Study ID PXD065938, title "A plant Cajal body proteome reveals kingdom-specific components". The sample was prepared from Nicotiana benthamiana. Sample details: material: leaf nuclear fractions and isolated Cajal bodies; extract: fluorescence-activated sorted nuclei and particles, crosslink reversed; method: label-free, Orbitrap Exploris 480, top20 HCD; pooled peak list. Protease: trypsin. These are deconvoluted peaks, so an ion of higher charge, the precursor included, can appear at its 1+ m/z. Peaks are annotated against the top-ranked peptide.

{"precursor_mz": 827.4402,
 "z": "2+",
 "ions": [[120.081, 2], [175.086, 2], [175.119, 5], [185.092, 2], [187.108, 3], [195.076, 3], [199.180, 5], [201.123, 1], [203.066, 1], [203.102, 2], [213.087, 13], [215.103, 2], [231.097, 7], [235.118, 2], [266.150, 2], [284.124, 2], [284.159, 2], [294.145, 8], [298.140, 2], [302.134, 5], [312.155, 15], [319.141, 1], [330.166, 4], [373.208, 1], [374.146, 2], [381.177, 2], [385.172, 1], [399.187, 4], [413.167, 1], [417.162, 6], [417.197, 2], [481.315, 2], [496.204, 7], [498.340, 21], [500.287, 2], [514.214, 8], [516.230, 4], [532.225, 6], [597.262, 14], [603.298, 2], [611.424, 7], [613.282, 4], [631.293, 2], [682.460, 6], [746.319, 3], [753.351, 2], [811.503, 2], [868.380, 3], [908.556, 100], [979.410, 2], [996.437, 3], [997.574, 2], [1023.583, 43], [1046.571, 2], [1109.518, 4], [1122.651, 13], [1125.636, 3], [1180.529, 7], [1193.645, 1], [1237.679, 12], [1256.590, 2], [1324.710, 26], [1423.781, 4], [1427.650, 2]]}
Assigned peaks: [(175.12, "y1+ +R"), (498.34, "y4+ +PLI"), (611.42, "y5+ +L"), (682.46, "y6+ +A"), (811.50, "y7+ +E"), (908.56, "y8+ +P"), (1023.58, "y9+ +D"), (1122.65, "y10+ +V"), (1237.68, "y11+ +D"), (1324.71, "y12+ +S"), (1423.78, "y13+ +V"), (231.10, "b2+ +ET"), (330.17, "b3+ +V"), (417.20, "b4+ +S"), (532.23, "b5+ +D"), (631.29, "b6+ +V"), (746.32, "b7+ +D"), (481.32, "y4-NH3+"), (213.09, "b2-H2O+"), (312.16, "b3-H2O+"), (399.19, "b4-H2O+"), (514.21, "b5-H2O+"), (613.28, "b6-H2O+"), (203.10, "a2+"), (603.30, "a6+"), (187.11, "internal VS"), (201.12, "internal TV"), (203.07, "internal SD"), (215.10, "internal DV"), (284.12, "internal VSD-H2O"), (298.14, "internal PEA"), (302.13, "internal VSD"), (413.17, "internal DPEA"), (417.16, "internal SDVD")]
Best match: ETVSDVDPEALPLIR, 0.99
Mods: none | Molecular formula: C72H120N18O26 | Monoisotopic mass: 1652.8621 Da | Matched intensity: 79% | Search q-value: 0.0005 | Neutral mass: 1652.866 Da | Stretches of unproven order: E1-T2, P12-I14